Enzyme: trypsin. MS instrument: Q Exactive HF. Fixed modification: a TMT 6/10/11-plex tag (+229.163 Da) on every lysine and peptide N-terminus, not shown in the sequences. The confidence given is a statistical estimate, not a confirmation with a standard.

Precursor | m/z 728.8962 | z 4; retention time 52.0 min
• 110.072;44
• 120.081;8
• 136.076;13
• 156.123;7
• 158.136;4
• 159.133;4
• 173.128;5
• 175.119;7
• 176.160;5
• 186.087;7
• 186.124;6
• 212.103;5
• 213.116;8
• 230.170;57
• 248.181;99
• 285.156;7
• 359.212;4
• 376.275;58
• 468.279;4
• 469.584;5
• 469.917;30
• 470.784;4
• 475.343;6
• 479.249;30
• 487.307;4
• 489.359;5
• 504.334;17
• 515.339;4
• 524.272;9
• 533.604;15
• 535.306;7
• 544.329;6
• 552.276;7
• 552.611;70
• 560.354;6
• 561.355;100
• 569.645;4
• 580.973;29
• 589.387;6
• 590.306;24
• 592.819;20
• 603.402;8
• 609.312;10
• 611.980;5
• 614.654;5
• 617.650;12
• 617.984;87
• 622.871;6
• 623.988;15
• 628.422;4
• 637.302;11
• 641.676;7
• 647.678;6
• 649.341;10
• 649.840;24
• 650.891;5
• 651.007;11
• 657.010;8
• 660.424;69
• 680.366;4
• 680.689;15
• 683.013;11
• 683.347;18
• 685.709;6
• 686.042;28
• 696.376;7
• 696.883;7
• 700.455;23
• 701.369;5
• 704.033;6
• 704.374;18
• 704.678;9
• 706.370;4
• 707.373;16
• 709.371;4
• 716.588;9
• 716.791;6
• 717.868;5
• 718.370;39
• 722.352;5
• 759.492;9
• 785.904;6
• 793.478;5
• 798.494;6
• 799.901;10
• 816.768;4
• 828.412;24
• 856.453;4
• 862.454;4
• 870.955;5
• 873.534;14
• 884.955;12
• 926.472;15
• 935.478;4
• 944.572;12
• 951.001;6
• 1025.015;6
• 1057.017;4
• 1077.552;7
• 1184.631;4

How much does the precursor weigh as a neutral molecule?
The value is 2911.556 Da, the product of (m/z − 1.00728) and 4.

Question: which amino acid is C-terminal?
That is lysine (K).

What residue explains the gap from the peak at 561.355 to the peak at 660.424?
The gap amounts to 99.069; the matching residue is valine (V) at residue mass 99.068.

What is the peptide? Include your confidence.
{"ETHKDDGGHYGITVANVVGQK": 0.99}

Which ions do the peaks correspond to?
[(110.072, "imm(H)"), (136.076, "imm(Y)"), (186.087, "internal AN"), (230.170, "tag ion"), (285.156, "internal VAN"), (359.212, "b1"), (376.275, "y1"), (479.249, "b9+++"), (487.307, "y2-NH3"), (504.334, "y2"), (533.604, "b10+++"), (535.306, "b5++"), (544.329, "y3-NH3"), (552.611, "b11+++"), (561.355, "y3"), (590.306, "b12+++"), (592.819, "b6++"), (623.988, "b13+++"), (649.840, "b8++"), (657.010, "b14+++"), (660.424, "y4"), (680.689, "b15+++"), (709.371, "b9-H2O++"), (718.370, "b9++"), (759.492, "y5"), (799.901, "b10++"), (828.412, "b11++"), (873.534, "y6"), (884.955, "b12++"), (926.472, "b13-H2O++"), (935.478, "b13++"), (944.572, "y7"), (1077.552, "b16++"), (1184.631, "b6")]

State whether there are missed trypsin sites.
The count is 1, after K4.